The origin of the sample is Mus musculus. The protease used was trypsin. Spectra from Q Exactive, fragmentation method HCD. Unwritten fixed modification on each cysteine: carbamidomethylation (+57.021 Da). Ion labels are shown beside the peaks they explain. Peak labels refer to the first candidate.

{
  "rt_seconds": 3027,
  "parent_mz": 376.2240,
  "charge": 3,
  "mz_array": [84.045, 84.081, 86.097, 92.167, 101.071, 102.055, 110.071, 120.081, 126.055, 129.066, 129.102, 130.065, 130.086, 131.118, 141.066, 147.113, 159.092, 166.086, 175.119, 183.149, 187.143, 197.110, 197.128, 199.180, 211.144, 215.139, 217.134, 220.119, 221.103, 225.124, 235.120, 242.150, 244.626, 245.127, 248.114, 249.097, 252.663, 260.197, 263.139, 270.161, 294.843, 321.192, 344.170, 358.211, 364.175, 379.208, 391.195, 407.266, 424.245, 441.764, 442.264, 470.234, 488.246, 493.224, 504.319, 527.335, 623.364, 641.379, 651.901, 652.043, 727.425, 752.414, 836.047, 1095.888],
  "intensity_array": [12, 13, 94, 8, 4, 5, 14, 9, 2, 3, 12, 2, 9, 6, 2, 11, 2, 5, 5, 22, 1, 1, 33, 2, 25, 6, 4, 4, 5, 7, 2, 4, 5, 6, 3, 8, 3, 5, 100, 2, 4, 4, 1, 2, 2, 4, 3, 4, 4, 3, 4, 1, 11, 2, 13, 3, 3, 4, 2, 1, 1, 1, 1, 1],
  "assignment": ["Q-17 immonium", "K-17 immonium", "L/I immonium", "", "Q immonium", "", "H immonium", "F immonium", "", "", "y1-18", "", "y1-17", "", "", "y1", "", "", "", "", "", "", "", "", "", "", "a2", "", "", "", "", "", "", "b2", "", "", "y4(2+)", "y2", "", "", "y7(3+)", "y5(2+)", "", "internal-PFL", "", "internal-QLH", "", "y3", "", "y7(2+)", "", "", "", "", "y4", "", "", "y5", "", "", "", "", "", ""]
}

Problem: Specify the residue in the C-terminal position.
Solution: Lysine, written K.

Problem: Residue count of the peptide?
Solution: The peptide is 9 residues long.

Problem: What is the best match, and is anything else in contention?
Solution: FPQLHPFLK
Confidence: good, 90%